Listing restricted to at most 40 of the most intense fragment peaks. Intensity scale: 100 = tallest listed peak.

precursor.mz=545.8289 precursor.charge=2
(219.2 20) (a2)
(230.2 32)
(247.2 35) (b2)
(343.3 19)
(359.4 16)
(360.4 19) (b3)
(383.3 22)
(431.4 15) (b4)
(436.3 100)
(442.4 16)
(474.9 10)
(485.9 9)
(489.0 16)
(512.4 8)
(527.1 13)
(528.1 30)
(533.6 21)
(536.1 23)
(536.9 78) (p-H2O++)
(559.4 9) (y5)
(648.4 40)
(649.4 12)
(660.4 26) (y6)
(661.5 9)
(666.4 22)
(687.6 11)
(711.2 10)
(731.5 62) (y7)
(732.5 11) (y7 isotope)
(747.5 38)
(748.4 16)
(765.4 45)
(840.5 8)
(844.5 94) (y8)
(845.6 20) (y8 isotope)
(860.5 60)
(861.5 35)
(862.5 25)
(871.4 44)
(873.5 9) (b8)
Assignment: VFIATEVLAK
Probability: 99%
Mods: none
Error: -0.1 ppm
Intensity explained: 36%
Order not fixed by the main ion series: V1-F2, E6-L8, A9-K10

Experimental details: Organisms in this study: Bathymodiolus thermophilus and Bathymodiolus azoricus. Conditions of this sample: material: gill tissue. Protease for the digest: trypsin. Fragment tolerance: 0.5 m/z.